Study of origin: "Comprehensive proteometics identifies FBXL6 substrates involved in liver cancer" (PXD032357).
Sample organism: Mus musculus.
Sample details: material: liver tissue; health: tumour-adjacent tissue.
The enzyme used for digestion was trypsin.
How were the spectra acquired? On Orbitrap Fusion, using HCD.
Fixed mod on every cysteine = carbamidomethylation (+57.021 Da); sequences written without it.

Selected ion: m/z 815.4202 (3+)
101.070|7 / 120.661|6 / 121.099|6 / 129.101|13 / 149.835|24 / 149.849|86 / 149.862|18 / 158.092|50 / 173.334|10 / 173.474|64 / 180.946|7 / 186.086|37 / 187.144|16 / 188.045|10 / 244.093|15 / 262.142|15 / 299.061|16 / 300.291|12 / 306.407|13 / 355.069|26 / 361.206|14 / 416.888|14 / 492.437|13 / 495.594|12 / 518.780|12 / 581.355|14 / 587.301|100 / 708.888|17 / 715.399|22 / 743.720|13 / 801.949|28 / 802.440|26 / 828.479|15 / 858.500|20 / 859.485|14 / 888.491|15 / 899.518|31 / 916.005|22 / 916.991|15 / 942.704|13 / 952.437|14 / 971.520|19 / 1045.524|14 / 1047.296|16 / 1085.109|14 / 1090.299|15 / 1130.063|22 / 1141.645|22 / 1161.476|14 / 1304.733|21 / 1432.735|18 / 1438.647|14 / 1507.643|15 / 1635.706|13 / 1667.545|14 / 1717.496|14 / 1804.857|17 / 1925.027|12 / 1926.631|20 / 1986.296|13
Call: NAGNEQDLGIQYK(gg)ALKPEVDK (99%)
PTMs: a diglycine remnant of ubiquitin on K13 | Formula: C105H170N30O37 | Calculated mass: 2443.2343 Da | Backbone bonds with an ion: 12 of 20 | Source protein: Catenin alpha-1 (Ctnna1, P26231) | Neutral mass: 2443.239 Da | Order not fixed by the main ion series: N1-A2, G3-Q6, G9-Q11, P17-E18, D20-K21
Marked peaks:
262.14: y2
361.21: y3
587.30: y5
715.40: y6
828.48: y7
899.52: y8
1141.65: y9
1304.73: y10
801.95: y13^2+
858.50: y14^2+
916.01: y15^2+
1130.06: y19^2+
186.09: b2
129.10: y1-H2O
971.52: y16-NH3^2+
158.09: a2
101.07: Q immonium